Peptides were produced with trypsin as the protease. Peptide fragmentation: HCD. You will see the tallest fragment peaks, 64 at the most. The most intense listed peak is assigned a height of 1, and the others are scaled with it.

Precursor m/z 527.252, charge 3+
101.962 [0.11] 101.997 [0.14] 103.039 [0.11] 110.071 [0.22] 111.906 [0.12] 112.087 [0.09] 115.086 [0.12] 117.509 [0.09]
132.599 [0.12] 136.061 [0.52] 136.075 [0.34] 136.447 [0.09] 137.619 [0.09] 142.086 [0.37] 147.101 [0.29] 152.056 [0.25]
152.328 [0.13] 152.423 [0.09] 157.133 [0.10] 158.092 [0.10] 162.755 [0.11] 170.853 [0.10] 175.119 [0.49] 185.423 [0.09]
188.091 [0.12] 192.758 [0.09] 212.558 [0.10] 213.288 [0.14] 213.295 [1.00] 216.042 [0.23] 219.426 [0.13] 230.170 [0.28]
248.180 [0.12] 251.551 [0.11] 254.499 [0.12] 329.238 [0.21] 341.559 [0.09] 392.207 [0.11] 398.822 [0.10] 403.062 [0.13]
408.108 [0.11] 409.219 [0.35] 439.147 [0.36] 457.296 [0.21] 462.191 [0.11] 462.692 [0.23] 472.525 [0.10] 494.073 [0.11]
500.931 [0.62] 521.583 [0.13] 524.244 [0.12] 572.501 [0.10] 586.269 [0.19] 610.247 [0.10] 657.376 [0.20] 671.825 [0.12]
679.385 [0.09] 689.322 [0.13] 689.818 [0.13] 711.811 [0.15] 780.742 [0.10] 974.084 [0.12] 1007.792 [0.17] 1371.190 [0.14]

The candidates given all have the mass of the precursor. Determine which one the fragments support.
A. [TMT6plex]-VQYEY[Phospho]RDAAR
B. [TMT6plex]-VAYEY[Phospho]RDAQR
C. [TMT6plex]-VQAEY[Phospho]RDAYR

[TMT6plex]-VQAEY[Phospho]RDAYR, candidate C. Matched b and y ions per candidate: 3 for A, 2 for B and 8 for C.

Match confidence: firm
Fragment assignments:
m/z 175.119: y1
m/z 409.219: y3
m/z 524.244: y4
m/z 462.191: y6 2+
m/z 329.238: b1
m/z 457.296: b2
m/z 657.376: b4
m/z 586.269: b7 2+
m/z 158.092: y1-NH3
m/z 112.087: Imm-R-NH3
m/z 136.075: Imm-Y
m/z 216.042: Imm-Y(ph)
m/z 230.170: tag ion